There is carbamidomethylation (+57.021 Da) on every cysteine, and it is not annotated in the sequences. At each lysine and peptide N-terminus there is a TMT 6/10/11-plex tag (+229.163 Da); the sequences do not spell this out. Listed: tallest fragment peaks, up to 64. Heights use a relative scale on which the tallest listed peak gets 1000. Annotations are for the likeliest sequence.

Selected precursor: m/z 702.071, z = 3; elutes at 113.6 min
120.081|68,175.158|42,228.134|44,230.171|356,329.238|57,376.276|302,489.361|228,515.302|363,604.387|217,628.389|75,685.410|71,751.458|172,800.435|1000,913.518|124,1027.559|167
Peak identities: 376.28 [y1 +K] | 489.36 [y2 +L] | 604.39 [y3 +D] | 751.46 [y4 +F] | 329.24 [b1 +V] | 515.30 [b3 +AD] | 628.39 [b4 +I] | 685.41 [b5 +G] | 800.44 [b6 +D] | 913.52 [b7 +I] | 1027.56 [b8 +N] | 228.13 [internal IN] | 120.08 [F immonium] | 230.17 [cleaved tag]
Likeliest peptide: VADIGDINVNLFDLK
ID confidence: very strong, 99%
PTMs: only the fixed ones; Chemical formula: C90[13C]8H160N20[15N]2O28; Monoisotopic mass: 2103.1982 Da; Matched intensity: 99%; Backbone bonds with an ion: 11 of 14; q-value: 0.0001; Stretches of unproven order: A2-D3, V9-L11

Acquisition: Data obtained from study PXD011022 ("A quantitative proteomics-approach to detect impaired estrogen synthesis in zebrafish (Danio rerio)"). The sample derives from Danio rerio. Recorded for this sample: material: liver; time: 21 days exposure. The protease used was trypsin. MS instrument: Q Exactive.